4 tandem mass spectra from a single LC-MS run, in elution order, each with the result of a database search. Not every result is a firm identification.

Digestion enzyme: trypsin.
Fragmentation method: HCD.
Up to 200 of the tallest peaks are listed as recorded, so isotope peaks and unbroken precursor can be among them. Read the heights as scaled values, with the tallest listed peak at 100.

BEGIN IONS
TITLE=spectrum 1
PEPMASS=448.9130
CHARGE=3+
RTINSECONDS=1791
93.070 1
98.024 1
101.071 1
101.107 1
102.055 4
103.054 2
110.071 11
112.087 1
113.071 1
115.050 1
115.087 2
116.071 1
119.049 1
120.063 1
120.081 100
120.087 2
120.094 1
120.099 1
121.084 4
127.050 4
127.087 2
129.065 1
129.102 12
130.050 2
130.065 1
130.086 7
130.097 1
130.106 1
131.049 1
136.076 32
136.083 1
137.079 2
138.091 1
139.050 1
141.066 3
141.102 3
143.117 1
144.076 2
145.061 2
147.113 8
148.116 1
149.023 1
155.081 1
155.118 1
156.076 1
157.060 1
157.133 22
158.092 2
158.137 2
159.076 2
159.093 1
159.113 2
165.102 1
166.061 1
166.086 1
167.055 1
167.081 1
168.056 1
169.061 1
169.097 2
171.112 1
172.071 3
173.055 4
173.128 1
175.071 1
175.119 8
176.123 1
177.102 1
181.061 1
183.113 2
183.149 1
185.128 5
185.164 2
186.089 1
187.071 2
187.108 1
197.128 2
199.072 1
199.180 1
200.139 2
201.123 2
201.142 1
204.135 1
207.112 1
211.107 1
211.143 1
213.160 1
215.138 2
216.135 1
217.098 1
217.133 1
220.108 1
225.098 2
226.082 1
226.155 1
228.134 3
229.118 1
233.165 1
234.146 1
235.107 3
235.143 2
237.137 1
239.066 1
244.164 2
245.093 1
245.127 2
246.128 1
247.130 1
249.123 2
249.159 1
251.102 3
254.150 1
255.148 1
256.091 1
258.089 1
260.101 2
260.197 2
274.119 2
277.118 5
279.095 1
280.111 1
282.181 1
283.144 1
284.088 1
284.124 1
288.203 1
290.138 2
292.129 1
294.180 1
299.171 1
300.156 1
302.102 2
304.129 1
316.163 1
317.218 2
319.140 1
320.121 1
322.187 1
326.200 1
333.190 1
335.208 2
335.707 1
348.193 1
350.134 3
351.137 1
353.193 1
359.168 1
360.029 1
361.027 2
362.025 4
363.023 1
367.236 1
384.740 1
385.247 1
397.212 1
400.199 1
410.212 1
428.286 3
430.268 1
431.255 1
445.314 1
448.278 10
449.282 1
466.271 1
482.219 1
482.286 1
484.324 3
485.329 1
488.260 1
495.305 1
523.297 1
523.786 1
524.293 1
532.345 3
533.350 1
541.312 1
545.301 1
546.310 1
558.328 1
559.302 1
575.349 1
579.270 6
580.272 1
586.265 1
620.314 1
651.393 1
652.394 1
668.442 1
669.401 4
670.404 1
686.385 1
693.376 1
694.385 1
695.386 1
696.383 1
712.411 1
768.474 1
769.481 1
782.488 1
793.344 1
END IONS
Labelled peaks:
* 101.07 = a1
* 101.11 = K immonium
* 110.07 = H immonium
* 129.07 = b1
* 129.10 = y1-H2O
* 130.09 = y1-NH3
* 136.08 = Y immonium
* 137.08 = Y immonium 13C
* 147.11 = y1
* 148.12 = y1 13C
* 159.11 = y3^2+
* 200.14 = a2
* 201.14 = a2 13C
* 228.13 = b2
* 260.20 = y2
* 299.17 = b3
* 317.22 = y3
* 326.20 = y6-H2O^2+
* 335.21 = y6^2+
* 335.71 = y6^2+ 13C
* 350.13 = int ADY
* 351.14 = int ADY 13C
* 353.19 = int HSK
* 384.74 = y7^2+
* 400.20 = int YVH
* 410.21 = int HSKG
* 428.29 = y4-NH3
* 445.31 = y4
* 466.27 = y8^2+
* 523.79 = y9^2+
* 524.29 = y9^2+ 13C
* 532.35 = y5
* 533.35 = y5 13C
* 559.30 = y10^2+
* 651.39 = y6-H2O
* 652.39 = y6-H2O 13C
* 669.40 = y6
* 670.40 = y6 13C
* 768.47 = y7
* 769.48 = y7 13C
Proposed peptides:
- [Carbamidomethyl]-AVADYVHSKGLK [fair]

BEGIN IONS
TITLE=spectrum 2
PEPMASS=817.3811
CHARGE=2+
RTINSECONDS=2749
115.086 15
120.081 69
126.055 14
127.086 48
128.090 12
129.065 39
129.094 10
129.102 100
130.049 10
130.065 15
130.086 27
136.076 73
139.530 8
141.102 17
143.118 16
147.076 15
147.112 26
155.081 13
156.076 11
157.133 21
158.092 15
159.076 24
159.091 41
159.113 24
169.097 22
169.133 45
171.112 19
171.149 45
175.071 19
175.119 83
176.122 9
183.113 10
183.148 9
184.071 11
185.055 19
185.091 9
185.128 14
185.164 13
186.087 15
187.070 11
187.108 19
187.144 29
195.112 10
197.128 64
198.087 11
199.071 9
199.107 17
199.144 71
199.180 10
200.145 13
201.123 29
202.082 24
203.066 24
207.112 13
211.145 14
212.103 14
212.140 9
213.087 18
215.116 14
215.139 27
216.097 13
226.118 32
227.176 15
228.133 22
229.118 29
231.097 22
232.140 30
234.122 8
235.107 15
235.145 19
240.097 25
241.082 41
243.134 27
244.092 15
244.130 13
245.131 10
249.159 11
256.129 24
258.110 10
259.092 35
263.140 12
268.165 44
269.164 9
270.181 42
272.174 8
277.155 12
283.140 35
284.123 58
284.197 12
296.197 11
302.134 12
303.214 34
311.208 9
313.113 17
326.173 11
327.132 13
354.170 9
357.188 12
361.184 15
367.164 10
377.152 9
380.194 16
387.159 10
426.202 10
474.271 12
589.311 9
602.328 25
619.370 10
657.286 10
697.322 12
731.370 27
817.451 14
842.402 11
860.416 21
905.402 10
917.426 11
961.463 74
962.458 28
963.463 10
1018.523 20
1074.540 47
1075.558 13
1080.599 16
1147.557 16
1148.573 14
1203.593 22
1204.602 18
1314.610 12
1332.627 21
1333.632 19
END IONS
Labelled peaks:
* 158.09 = y1-NH3
* 175.07 = a2
* 175.12 = y1
* 176.12 = y1 13C
* 185.06 = b2-H2O
* 203.07 = b2
* 284.12 = b3-H2O
* 302.13 = b3
* 361.18 = y2
* 474.27 = y3
* 602.33 = y4
* 731.37 = y5
* 842.40 = y6-H2O
* 860.42 = y6
* 961.46 = y7
* 962.46 = y7 13C
* 963.46 = y7 13C2
* 1074.54 = y8
* 1203.59 = y9
* 1204.60 = y9 13C
* 1314.61 = y10-H2O
* 1332.63 = y10
* 1333.63 = y10 13C
Proposed peptides:
- DSVEEITEEQLE[Carbamidomethyl]R [fair]

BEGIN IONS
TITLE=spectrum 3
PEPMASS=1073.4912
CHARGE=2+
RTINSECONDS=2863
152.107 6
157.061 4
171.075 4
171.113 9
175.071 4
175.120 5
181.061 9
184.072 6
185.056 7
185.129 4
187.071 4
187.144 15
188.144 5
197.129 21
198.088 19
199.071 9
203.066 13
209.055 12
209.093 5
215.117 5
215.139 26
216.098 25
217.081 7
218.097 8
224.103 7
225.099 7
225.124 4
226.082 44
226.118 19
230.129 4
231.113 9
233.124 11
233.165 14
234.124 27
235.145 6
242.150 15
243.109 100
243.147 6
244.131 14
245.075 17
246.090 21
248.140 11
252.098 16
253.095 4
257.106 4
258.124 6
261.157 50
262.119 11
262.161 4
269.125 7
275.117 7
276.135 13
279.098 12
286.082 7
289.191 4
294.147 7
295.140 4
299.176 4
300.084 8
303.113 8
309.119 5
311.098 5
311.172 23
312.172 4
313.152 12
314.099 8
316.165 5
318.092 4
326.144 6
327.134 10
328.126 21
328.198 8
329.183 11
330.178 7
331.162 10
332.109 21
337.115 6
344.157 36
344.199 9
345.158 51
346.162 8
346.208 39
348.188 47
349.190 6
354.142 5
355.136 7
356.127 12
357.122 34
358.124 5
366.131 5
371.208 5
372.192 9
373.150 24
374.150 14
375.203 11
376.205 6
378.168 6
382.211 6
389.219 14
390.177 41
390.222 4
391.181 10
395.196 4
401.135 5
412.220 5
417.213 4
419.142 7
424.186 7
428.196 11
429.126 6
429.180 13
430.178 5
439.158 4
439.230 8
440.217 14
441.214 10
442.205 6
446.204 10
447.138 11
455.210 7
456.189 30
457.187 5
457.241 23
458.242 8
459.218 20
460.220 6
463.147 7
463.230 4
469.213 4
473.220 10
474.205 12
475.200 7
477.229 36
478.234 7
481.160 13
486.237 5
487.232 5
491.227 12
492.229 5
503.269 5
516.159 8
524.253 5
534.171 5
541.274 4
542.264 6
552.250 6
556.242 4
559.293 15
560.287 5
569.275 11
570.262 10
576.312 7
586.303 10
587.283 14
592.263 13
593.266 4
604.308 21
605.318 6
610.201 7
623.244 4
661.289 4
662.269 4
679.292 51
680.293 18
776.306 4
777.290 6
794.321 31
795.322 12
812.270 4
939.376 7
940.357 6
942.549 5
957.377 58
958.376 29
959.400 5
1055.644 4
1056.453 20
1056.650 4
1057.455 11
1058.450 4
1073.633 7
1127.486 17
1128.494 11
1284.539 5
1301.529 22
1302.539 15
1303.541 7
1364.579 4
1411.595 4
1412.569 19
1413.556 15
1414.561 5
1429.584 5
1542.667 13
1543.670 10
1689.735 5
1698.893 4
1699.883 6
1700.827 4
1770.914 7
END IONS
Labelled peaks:
* 187.14 = a2
* 197.13 = b2-H2O
* 215.14 = b2
* 243.15 = y2-H2O
* 244.13 = y2-NH3
* 261.16 = y2
* 262.16 = y2 13C
* 300.08 = int DSD-H2O
* 311.17 = b3-H2O
* 312.17 = b3-H2O 13C
* 314.10 = int SDE-H2O
* 318.09 = int DSD
* 326.14 = int TNQ-H2O
* 329.18 = b3
* 330.18 = y3-H2O
* 331.16 = y3-NH3
* 332.11 = int SDE
* 344.16 = int TNQ
* 345.16 = int C[Propionamide]AV
* 346.16 = int C[Propionamide]AV 13C
* 348.19 = y3
* 349.19 = y3 13C
* 366.13 = int YDS
* 374.15 = int QC[Propionamide]A
* 378.17 = int VYD
* 389.22 = int QFL
* 390.18 = int NQF
* 390.22 = int QFL 13C
* 391.18 = int NQF 13C
* 419.14 = int SDES
* 439.23 = b4-H2O
* 440.22 = b4-NH3
* 447.14 = int DSDE
* 457.24 = b4
* 458.24 = b4 13C
* 459.22 = y4-H2O
* 460.22 = y4-H2O 13C
* 473.22 = int QC[Propionamide]AV
* 477.23 = y4
* 478.23 = y4 13C
* 481.16 = int YDSD
* 487.23 = int LQC[Propionamide]A
* 491.23 = int TNQF
* 492.23 = int TNQF 13C
* 576.31 = a5
* 586.30 = b5-H2O
* 587.28 = b5-NH3
* 592.26 = y5
* 593.27 = y5 13C
* 604.31 = b5
* 661.29 = y6-H2O
* 662.27 = y6-NH3
* 679.29 = y6
* 680.29 = y6 13C
* 776.31 = y7-H2O
* 777.29 = y7-NH3
* 794.32 = y7
* 795.32 = y7 13C
* 939.38 = y8-H2O
* 940.36 = y8-NH3
* 957.38 = y8
* 958.38 = y8 13C
* 1056.45 = y9
* 1057.46 = y9 13C
* 1058.45 = y9 13C2
* 1127.49 = y10
* 1128.49 = y10 13C
* 1301.53 = y11
* 1302.54 = y11 13C
* 1303.54 = y11 13C2
* 1411.60 = y12-H2O
* 1412.57 = y12-NH3
* 1429.58 = y12
* 1542.67 = y13
* 1543.67 = y13 13C
* 1689.74 = y14
Proposed peptides:
- LTNQFLQC[Propionamide]AVYDSDESNK [good]
Mass error: -0.3 ppm

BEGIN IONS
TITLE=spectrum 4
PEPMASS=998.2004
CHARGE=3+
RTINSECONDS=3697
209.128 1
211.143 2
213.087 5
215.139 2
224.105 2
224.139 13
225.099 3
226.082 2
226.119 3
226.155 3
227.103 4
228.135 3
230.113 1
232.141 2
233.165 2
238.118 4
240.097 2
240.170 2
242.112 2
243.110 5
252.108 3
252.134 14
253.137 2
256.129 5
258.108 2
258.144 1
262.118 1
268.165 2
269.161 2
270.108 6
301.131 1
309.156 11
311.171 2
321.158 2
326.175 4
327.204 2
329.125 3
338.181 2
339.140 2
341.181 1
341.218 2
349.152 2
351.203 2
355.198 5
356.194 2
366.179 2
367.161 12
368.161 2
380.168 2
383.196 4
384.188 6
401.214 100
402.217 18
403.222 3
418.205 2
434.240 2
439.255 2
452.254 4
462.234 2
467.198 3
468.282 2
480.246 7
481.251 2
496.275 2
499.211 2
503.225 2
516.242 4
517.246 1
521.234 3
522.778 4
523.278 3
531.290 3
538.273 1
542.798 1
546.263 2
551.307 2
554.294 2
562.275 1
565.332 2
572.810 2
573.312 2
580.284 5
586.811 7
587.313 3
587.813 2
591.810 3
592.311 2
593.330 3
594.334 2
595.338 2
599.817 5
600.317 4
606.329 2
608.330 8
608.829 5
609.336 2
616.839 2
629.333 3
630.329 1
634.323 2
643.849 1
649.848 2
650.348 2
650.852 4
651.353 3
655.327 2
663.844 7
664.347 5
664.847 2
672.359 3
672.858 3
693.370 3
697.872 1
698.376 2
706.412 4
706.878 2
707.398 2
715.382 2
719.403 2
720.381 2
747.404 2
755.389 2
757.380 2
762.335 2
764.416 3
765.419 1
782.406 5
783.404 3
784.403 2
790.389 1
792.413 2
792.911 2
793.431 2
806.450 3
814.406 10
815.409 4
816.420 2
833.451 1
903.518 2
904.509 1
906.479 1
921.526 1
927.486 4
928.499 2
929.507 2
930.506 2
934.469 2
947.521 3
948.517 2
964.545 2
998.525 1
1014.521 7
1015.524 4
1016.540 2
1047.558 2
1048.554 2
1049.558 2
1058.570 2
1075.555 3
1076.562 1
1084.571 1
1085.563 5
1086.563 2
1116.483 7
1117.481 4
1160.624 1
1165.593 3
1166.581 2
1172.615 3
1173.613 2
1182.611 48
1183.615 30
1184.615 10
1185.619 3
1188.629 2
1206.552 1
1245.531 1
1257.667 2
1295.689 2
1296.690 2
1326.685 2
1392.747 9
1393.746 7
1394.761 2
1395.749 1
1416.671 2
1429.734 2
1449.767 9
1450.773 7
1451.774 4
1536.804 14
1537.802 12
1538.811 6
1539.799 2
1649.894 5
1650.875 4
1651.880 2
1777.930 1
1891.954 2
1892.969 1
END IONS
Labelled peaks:
* 211.14 = int PI
* 213.09 = int PD
* 224.11 = int SGP-H2O
* 225.10 = int SH
* 227.10 = int PE
* 238.12 = int PAS-H2O
* 242.11 = int SGP
* 243.11 = int NQ
* 252.11 = int HN
* 252.13 = b2-NH3
* 253.14 = b2-NH3 13C
* 256.13 = int PAS
* 258.14 = int LSG
* 268.17 = int GPI
* 269.16 = b2
* 270.11 = int GPD
* 309.16 = b3-NH3
* 326.18 = b6^2+
* 338.18 = int LSH
* 339.14 = int SHN
* 355.20 = int LSGP
* 356.19 = int NQL
* 367.16 = int PGPD
* 368.16 = int PGPD 13C
* 380.17 = int HNQ
* 383.20 = y3-H2O
* 384.19 = y3-NH3
* 401.21 = y3
* 402.22 = y3 13C
* 403.22 = y3 13C2
* 439.26 = b8^2+
* 467.20 = int SHNQ
* 480.25 = int PGPDI
* 481.25 = int PGPDI 13C
* 499.21 = y4-NH3
* 516.24 = y4
* 517.25 = y4 13C
* 521.23 = b5-NH3
* 542.80 = b10-NH3^2+
* 551.31 = b10^2+
* 554.29 = int PASLGQ
* 591.81 = y11^2+
* 592.31 = y11^2+ 13C
* 593.33 = int PGPDII
* 594.33 = int PGPDII 13C
* 599.82 = b11-NH3^2+
* 600.32 = b11-NH3^2+ 13C
* 608.33 = b11^2+
* 608.83 = b11^2+ 13C
* 609.34 = b11^2+ 13C2
* 629.33 = y5
* 634.32 = b6-NH3
* 663.84 = b12-NH3^2+
* 664.35 = b12-NH3^2+ 13C
* 664.85 = b12-NH3^2+ 13C2
* 672.36 = b12^2+
* 672.86 = b12^2+ 13C
* 720.38 = b13-NH3^2+
* 747.40 = b7-NH3
* 757.38 = y6
* 792.41 = b15-NH3^2+
* 792.91 = b15-NH3^2+ 13C
* 814.41 = y7
* 815.41 = y7 13C
* 816.42 = y7 13C2
* 927.49 = y8
* 947.52 = b9-NH3
* 948.52 = b9-NH3 13C
* 964.55 = b9
* 1014.52 = y9
* 1015.52 = y9 13C
* 1084.57 = b10-NH3
* 1085.56 = y10
* 1086.56 = y10 13C
* 1165.59 = y11-NH3
* 1182.61 = y11
* 1183.62 = y11 13C
* 1184.62 = y11 13C2
* 1185.62 = y11 13C3
* 1295.69 = y12
* 1296.69 = y12 13C
* 1326.69 = b12-NH3
* 1392.75 = y13
* 1393.75 = y13 13C
* 1394.76 = y13 13C2
* 1449.77 = y14
* 1450.77 = y14 13C
* 1451.77 = y14 13C2
* 1536.80 = y15
* 1537.80 = y15 13C
* 1538.81 = y15 13C2
* 1649.89 = y16
* 1777.93 = y17
Proposed peptides:
- [Carbamyl]-KPGPDIILSHNQLSGPIPASLGQIDPER [fair]
- K[Carbamyl]PGPDIILSHNQLSGPIPASLGQIDPER [speculative]
The fragments leave the site open.